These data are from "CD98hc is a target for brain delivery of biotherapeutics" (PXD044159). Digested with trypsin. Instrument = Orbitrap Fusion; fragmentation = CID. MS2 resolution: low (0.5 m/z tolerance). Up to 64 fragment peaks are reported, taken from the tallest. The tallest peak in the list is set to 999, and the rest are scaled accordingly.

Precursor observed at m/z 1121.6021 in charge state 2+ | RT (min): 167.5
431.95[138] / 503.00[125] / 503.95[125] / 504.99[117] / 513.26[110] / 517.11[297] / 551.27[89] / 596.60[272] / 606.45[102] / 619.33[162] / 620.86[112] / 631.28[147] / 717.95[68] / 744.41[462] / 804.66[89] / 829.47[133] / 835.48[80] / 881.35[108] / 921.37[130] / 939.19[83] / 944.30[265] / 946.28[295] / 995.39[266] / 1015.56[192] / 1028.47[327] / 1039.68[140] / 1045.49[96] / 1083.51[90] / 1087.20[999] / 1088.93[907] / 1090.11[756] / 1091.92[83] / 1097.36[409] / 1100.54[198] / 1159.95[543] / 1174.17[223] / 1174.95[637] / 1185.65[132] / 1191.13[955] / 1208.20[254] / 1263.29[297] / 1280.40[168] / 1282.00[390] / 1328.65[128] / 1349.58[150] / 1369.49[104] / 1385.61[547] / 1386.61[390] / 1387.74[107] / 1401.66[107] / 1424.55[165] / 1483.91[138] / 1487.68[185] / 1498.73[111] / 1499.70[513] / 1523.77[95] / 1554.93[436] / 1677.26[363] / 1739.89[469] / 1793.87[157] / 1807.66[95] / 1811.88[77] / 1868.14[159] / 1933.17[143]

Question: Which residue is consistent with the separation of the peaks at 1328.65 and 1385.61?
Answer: gap=56.96; residue=glycine (G); residue mass=57.02

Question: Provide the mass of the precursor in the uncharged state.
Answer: 2241.190 Da = 2 × (m/z − 1.00728).

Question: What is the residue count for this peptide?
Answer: The peptide is 16 residues long.

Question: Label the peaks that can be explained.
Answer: y3 (619.33) | y7 (1083.51) | y9 (1328.65) | y10 (1385.61) | y11 (1498.73) | y13 (1739.89) | b4 (631.28) | b5 (744.41) | b8 (1028.47) | y14-NH3 (1793.87) | a6 (829.47) | y10 13C (1386.61)

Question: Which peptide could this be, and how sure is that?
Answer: (tmt)-MAAQIIGNMYSLTDQK(tmt) - 99%

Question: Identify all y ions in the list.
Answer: y3, y7, y9, y10, y11 and y13.

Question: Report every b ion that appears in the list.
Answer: b4, b5 and b8.

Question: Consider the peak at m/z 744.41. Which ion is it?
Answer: m/z 744.41 represents b5, namely the first 5 residues (MAAQI), charge 1+.

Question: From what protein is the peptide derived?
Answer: Stalled ribosome sensor GCN1 (GCN1, Q92616), residues 1634 to 1649.